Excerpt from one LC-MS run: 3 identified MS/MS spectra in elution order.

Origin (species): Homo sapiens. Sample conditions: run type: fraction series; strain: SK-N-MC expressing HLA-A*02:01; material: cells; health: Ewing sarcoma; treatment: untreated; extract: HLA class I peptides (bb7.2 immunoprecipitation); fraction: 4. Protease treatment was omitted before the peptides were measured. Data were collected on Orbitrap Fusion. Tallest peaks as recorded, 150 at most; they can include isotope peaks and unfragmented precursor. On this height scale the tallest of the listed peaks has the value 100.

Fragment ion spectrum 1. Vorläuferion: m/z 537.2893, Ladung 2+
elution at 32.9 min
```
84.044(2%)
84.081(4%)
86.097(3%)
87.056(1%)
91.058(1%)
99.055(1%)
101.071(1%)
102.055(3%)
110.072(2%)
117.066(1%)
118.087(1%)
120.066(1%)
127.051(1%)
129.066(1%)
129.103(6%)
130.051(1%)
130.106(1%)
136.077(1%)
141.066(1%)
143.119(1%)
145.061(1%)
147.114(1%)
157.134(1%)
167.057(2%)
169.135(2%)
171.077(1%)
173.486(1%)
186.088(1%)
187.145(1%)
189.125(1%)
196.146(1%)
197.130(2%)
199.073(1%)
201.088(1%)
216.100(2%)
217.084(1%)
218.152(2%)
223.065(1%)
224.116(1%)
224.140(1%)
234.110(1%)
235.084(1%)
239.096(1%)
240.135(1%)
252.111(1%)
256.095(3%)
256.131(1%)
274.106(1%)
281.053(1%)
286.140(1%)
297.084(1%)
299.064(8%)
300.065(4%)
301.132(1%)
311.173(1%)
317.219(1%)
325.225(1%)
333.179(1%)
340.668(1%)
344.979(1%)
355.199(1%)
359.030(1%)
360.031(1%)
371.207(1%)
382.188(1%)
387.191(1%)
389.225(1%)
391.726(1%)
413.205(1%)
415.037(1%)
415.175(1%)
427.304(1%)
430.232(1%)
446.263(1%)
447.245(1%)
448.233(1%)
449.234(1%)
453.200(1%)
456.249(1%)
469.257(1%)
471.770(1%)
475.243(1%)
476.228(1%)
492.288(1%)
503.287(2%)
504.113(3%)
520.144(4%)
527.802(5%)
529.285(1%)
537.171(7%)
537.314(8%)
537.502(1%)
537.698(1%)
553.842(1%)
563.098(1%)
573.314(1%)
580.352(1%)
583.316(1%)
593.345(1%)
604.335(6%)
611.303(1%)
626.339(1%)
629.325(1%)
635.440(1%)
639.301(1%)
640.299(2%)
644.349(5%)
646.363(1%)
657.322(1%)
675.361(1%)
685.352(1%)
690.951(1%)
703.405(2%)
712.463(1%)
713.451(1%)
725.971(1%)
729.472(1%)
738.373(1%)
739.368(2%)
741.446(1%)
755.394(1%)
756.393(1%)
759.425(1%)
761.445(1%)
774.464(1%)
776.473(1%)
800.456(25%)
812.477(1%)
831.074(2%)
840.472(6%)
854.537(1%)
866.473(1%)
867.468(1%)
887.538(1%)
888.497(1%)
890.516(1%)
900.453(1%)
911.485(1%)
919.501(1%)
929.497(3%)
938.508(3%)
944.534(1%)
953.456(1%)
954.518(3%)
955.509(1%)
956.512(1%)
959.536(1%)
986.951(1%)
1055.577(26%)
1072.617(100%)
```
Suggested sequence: KLM[Oxidation]PSAPVNT
Match probability: 90%
Elemental formula: C46H80N12O15S | Cleavages seen: 6 of 9 | Taxon: Homo sapiens | Precursor neutral mass: 1072.564 Da
Ion assignments:
84.08 K-NH3 immonium
86.10 L/I immonium
87.06 N immonium
102.06 y1-H2O
120.07 y1
216.10 y2-H2O
217.08 y2-NH3
234.11 y2
325.23 b3-CH4SO
333.18 y3
371.21 b7^2+
389.23 b3
413.21 y4-NH3
430.23 y4
573.31 b5
580.35 b6-CH4SO
626.34 b6-H2O
644.35 b6
685.35 y7
776.47 b8-CH4SO
812.48 a8
840.47 b8
890.52 b9-CH4SO
954.52 b9

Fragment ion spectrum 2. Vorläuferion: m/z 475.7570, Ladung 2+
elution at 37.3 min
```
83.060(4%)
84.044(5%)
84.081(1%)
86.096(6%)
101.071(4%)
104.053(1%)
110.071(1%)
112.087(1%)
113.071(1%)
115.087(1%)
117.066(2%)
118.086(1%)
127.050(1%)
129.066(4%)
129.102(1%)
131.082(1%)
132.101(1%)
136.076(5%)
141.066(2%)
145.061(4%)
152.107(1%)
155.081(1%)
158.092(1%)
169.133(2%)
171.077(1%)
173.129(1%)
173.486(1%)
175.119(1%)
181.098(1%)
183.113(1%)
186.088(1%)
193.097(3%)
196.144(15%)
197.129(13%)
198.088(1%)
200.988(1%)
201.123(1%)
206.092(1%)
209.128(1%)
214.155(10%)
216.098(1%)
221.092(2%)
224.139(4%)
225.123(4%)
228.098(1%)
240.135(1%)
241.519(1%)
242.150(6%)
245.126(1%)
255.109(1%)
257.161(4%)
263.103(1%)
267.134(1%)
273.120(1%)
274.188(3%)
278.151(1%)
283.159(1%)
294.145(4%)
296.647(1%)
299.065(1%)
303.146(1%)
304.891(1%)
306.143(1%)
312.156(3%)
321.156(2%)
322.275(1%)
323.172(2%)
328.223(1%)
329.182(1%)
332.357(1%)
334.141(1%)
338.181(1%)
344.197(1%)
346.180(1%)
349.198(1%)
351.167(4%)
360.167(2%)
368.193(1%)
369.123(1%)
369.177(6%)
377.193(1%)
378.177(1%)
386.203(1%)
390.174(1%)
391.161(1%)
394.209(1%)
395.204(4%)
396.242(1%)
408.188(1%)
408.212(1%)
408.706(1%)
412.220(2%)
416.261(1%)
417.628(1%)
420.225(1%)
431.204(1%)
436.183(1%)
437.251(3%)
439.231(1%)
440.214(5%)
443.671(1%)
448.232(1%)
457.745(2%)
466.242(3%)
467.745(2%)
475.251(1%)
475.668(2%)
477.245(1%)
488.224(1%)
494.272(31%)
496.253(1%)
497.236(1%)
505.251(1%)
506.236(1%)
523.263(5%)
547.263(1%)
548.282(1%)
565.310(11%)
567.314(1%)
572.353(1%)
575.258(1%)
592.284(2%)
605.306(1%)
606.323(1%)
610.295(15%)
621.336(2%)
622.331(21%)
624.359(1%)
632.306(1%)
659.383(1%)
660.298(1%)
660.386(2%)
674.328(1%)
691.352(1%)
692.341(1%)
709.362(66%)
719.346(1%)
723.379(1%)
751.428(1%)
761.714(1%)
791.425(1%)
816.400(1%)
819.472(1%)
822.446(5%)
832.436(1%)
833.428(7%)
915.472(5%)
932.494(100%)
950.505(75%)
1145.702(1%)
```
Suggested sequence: QLSGAGYRV
Match probability: 99%
Elemental formula: C41H67N13O13 | Cleavages seen: 8 of 8 | Taxon: Homo sapiens | Precursor neutral mass: 949.499 Da
Ion assignments:
84.04 Q-NH3 immonium
86.10 L/I immonium
101.07 a1
112.09 R-NH3 immonium
117.07 internal SG-CO
118.09 y1
127.05 internal SG-H2O
129.07 internal GA
136.08 Y immonium
145.06 internal SG
173.13 internal LS-CO
183.11 internal LS-H2O
186.09 internal GAG
193.10 internal GY-CO
198.09 internal SGA-H2O
201.12 internal LS
214.16 a2
216.10 internal SGA
221.09 internal GY
224.14 b2-H2O
225.12 b2-NH3
242.15 b2
257.16 y2-NH3
273.12 internal SGAG
274.19 y2
283.16 y5^2+
312.16 b3-NH3
329.18 b3
346.18 y7-H2O^2+
368.19 b4-H2O
369.18 b4-NH3
377.19 internal GYR
386.20 b4
408.21 b8-H2O^2+
408.71 b8-NH3^2+
420.23 y3-NH3
437.25 y3
439.23 b5-H2O
440.21 b5-NH3
448.23 internal AGYR
494.27 y4
496.25 b6-H2O
497.24 b6-NH3
548.28 y5-NH3
565.31 y5
605.31 y6-NH3
622.33 y6
660.30 b7-NH3
691.35 y7-H2O
692.34 y7-NH3
709.36 y7
816.40 b8-NH3
822.45 y8
833.43 b8
950.51 parent

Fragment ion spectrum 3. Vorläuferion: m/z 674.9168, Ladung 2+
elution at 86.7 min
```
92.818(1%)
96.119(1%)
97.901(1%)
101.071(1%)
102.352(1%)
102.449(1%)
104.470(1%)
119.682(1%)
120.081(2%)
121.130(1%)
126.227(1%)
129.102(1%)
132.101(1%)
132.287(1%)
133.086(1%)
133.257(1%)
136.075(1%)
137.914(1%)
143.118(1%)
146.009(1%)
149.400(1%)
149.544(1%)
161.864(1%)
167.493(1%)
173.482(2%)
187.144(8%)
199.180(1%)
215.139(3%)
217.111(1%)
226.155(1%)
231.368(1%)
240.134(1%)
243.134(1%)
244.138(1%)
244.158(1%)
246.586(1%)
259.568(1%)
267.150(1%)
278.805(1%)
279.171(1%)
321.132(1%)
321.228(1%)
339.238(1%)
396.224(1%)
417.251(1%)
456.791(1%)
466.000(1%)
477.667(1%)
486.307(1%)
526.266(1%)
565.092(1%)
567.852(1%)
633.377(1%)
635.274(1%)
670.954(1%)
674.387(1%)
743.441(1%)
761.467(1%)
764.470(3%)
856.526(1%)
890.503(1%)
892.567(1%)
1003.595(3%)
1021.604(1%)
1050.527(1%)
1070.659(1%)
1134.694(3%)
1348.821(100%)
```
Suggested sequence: TLLEKPKLFFI
Match probability: 90%
Elemental formula: C68H109N13O15 | Cleavages seen: 6 of 10 | Taxon: Homo sapiens | Precursor neutral mass: 1347.819 Da
Ion assignments:
120.08 F immonium
132.10 y1
187.14 a2
215.14 b2
279.17 y2
567.85 y9^2+
764.47 y6
892.57 y7
1003.60 y8-H2O
1021.60 y8
1070.66 b9
1134.69 y9
1348.82 parent